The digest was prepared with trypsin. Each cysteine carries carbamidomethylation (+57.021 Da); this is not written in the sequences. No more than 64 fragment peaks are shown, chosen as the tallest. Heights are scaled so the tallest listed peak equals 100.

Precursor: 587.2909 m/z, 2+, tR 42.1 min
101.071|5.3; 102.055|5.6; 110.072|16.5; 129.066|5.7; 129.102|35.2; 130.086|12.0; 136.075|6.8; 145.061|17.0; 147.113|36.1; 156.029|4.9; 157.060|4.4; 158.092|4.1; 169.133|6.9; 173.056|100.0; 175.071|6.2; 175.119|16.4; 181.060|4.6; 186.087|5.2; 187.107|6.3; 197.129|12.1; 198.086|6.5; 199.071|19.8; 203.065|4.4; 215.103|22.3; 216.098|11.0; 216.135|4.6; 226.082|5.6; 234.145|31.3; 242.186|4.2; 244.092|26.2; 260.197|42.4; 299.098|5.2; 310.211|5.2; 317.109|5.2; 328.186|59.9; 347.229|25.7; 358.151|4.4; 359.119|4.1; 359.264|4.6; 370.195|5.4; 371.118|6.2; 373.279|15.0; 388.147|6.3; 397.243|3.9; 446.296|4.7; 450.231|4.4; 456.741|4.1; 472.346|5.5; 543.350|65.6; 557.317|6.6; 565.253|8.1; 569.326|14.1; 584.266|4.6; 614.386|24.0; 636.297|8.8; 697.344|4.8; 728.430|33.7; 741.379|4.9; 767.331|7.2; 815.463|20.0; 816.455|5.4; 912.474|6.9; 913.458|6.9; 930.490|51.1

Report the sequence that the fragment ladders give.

The uncharged mass of the precursor at m/z 587.2909 (2+) is 1172.567 Da.

y ladder (C-terminus first), start = water + proton (19.018):
y1 147.113: +128.095 = K
y2 234.145: +87.032 = S
y3 347.229: +113.084 = L/I
y4 446.296: +99.067 = V
y5 543.350: +97.054 = P
y6 614.386: +71.036 = A
y7 728.430: +114.044 = N
y8 815.463: +87.033 = S
y9 930.490: +115.027 = possibly D
What remains between the final y ion and the whole peptide (MH+)? 243.08 = possibly D + Q, or E + N, or G + W

b-ion series, N-terminus onward, starting at 1.007 (a proton):
b2 173.056: +172.049 = possibly D + G
b3 244.092: +71.036 = A
b4 359.119: +115.027 = possibly D

That gives <172.049>A<115.027>SNAPVLSK; these steps do not settle the rest. I and L are not distinguished.

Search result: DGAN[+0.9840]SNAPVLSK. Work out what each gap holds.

DG accounts for the 172.049 gap (calc. 172.048).
N[+0.9840] accounts for the 115.027 gap (calc. 115.027).
Total: 1172.567 Da calculated, 1172.567 Da from the precursor.

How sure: 99%
Fragment assignments: 101.07 (GA-CO internal); 129.07 (GA internal); 129.10 (y1-H2O+); 130.09 (y1-NH3+); 145.06 (a2+); 147.11 (y1+); 158.09 (NA-CO internal); 169.13 (PV-CO internal); 173.06 (b2+); 175.07 (N[+0.9840]S-CO internal); 186.09 (NA internal); 197.13 (PV internal); 203.07 (N[+0.9840]S internal); 216.10 (a3+); 216.14 (y2-H2O+); 226.08 (b3-H2O+); 234.15 (y2+); 244.09 (b3+); 299.10 (N[+0.9840]SN-H2O internal); 310.21 (PVL internal); 317.11 (N[+0.9840]SN internal); 347.23 (y3+); 359.12 (b4+); 388.15 (AN[+0.9840]SN internal); 397.24 (PVLS internal); 446.30 (y4+); 456.74 (y9-H2O++); 543.35 (y5+); 614.39 (y6+); 728.43 (y7+); 815.46 (y8+); 912.47 (y9-H2O+); 913.46 (y9-NH3+); 930.49 (y9+)